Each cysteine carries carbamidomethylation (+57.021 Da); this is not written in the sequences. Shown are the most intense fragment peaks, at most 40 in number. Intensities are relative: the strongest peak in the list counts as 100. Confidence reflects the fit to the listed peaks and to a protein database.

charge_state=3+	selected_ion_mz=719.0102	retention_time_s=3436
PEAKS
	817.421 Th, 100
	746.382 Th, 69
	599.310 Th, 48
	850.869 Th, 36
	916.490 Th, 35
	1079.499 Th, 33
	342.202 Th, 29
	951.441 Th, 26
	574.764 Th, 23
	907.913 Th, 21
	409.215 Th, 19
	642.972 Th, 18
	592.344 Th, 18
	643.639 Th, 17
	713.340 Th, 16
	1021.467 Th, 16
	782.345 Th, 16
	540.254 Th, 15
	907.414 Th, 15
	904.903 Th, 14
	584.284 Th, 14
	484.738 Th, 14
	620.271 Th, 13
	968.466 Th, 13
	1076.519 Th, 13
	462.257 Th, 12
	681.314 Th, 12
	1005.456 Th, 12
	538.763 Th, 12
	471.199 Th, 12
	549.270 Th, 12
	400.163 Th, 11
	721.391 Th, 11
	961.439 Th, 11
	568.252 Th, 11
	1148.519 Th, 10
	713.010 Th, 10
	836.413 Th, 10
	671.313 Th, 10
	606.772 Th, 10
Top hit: not identified
Neutral mass: 2154.009 Da

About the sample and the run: Source species: Adineta vaga. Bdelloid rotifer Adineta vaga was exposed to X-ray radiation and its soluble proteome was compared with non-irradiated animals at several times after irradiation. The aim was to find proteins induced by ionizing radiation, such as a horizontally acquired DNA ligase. Sample conditions: material: whole animal soluble protein extract. Cleavage enzyme: trypsin. Recorded on timsTOF Pro.